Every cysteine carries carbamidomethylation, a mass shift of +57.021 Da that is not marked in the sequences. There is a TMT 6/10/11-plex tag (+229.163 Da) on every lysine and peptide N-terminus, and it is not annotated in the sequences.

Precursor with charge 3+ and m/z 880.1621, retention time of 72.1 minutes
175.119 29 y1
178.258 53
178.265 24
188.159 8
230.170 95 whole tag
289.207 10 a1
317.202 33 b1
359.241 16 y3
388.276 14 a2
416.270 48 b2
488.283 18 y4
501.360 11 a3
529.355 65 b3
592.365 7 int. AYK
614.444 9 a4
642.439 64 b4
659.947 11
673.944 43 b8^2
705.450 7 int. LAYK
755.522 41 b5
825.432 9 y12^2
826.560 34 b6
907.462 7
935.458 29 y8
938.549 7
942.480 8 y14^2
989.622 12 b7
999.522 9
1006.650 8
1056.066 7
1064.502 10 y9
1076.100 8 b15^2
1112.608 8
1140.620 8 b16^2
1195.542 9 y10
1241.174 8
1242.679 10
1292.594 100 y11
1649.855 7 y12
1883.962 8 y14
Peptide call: SVLLLAYKPMEGNFEEIAR
Confidence: near certain
Modified residues: only the fixed ones
Molecular formula: C115[13C]8H198N26[15N]2O33S
Theoretical neutral mass: 2637.4606 Da
Explained intensity: 83%
Backbone bonds with an ion: 14 of 18
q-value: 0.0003
Protein: DNA damage-binding protein 1 (Ddb1, A0A9J7FL88)
Position in protein: 941-959

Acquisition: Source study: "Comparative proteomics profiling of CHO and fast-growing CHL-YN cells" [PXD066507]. The analysed material came from Cricetulus griseus. enzyme=trypsin. Setup: Orbitrap Fusion Lumos, HCD.